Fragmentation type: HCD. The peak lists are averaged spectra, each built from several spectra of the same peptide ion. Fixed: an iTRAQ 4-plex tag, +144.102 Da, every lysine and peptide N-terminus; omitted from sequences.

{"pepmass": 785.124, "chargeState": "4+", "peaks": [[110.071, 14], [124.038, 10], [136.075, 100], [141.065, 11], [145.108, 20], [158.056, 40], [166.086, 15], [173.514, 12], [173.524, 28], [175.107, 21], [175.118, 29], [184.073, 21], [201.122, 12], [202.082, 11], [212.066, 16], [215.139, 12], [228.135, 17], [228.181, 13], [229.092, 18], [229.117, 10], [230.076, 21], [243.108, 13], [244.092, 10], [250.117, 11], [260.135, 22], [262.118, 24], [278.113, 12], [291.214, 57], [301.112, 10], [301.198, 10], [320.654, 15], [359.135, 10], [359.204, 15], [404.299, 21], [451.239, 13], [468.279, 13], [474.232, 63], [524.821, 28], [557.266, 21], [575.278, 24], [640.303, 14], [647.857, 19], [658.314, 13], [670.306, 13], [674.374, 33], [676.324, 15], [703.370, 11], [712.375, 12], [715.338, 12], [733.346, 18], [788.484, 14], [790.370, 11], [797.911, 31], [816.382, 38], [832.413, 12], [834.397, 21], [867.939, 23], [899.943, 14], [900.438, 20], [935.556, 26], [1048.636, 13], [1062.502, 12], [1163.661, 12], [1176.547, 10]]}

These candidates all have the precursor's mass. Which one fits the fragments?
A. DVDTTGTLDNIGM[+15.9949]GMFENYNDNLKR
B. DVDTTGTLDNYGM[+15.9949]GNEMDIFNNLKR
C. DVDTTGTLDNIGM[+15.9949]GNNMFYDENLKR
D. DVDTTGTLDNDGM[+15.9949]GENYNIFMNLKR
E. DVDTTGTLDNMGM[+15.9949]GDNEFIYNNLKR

B, sequence DVDTTGTLDNYGM[+15.9949]GNEMDIFNNLKR. Per candidate, the matched b and y ions number 10 for A, 20 for B, 10 for C, 10 for D and 11 for E.

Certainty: 98%
Peaks accounted for: 136.075: imm. Y, 145.108: whole tag, 175.118: y1, 201.122: int(LD-CO), 202.082: int(DN-CO), 215.139: int(TL), 228.135: int(NL), 229.092: int(NN), 229.117: int(LD), 230.076: int(DN), 244.092: int(NE), 250.117: int(NY-CO), 260.135: b1, 262.118: int(FN), 278.113: int(NY), 301.112: int(GNE), 359.204: b2, 468.279: y6 2+, 474.232: b3, 524.821: y7 2+, 557.266: b4-H2O, 575.278: b4, 647.857: y9 2+, 658.314: b5-H2O, 676.324: b5, 703.370: y10-H2O 2+, 712.375: y10 2+, 715.338: b6-H2O, 733.346: b6, 788.484: y5, 797.911: y12 2+, 816.382: b7-H2O, 834.397: b7, 867.939: y14-CH4SO 2+, 899.943: y14 2+, 900.438: y14 2+ isotope, 935.556: y6, 1048.636: y7, 1062.502: b9, 1163.661: y8, 1176.547: b10